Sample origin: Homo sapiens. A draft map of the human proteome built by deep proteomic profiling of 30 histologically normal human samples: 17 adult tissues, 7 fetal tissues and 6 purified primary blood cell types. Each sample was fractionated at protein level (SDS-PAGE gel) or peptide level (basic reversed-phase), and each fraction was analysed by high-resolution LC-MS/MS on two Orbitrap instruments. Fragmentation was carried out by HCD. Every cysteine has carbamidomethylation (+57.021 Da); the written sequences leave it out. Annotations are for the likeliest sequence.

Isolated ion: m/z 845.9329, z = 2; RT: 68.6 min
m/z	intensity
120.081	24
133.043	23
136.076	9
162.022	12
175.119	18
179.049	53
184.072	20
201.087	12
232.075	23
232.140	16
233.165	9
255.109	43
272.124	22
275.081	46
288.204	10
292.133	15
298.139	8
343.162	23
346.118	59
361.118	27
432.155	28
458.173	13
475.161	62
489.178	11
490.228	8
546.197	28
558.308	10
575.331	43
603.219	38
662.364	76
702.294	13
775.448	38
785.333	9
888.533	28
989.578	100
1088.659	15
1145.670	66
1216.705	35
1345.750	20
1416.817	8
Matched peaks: {"y1 +R": 175.119, "y2 +G": 232.140, "y5 +PFV": 575.331, "y6 +S": 662.364, "y7 +I": 775.448, "y8 +L": 888.533, "y9 +T": 989.578, "y11 +GV": 1145.670, "y12 +A": 1216.705, "y13 +E": 1345.750, "b2 +[Carbamyl]-AC": 275.081, "b3 +A": 346.118, "b4 +E": 475.161, "b5 +A": 546.197, "b6 +G": 603.219, "b7 +V": 702.294, "y5-NH3": 558.308, "b8-H2O": 785.333, "internal AE": 201.087, "internal CA": 232.075, "internal AEA": 272.124, "internal CAE": 361.118, "internal CAEA": 432.155, "imm. F": 120.081, "imm. C(cam)": 133.043}
ID: [Carbamyl]-ACAEAGVTLISPFVGR [99%]
Error: +0.2 ppm
Matched intensity: 77%
Precursor neutral mass: 1689.851 Da
Order not fixed by the main ion series: A1-C2, P12-V14